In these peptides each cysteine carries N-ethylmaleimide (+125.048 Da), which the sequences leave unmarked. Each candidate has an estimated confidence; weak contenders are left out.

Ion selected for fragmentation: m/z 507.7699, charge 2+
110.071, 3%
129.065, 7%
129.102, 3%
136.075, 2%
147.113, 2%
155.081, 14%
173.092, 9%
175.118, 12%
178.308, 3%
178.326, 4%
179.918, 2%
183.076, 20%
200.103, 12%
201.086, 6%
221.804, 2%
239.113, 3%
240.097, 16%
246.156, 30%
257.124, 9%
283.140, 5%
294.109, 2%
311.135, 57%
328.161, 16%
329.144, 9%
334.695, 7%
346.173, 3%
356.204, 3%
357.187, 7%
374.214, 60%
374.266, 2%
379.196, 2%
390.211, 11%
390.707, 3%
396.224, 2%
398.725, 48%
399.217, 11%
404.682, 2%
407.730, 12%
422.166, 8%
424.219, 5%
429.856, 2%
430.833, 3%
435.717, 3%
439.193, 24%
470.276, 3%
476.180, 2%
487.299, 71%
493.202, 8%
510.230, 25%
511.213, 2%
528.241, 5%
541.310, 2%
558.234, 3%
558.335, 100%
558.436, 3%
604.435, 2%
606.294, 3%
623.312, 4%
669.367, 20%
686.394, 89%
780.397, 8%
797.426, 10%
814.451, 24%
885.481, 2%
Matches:
#1 EAQQALQAR | high, 99%
Formula: C41H71N15O15; Calculated monoisotopic mass: 1013.5254 Da; Explained intensity: 77%; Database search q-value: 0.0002; Observed mass: 1013.525 Da
Ions assigned:
173.09: a2
175.12: y1
183.08: b2-H2O
200.10: internal-AQ
201.09: b2
246.16: y2
257.12: internal-QQ
311.14: b3-H2O
328.16: internal-AQQ
329.14: b3
356.20: y3-H2O
357.19: y3-NH3
374.21: y3
399.22: y7-NH3++
407.73: y7++
439.19: b4-H2O
470.28: y4-NH3
487.30: y4
510.23: b5-H2O
511.21: b5-NH3
528.24: b5
541.31: y5-NH3
558.34: y5
623.31: b6-H2O
669.37: y6-NH3
686.39: y6
797.43: y7-NH3
814.45: y7
885.48: y8

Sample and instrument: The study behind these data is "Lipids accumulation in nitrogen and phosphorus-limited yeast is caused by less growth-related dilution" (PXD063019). Species in the dataset: Yarrowia lipolytica and Rhodotorula toruloides. Sample details: strain: IFO0880; material: cells; method: label-free data-dependent acquisition, Orbitrap Fusion Lumos. The peptides come from proteins digested with trypsin. Spectra were acquired by HCD fragmentation.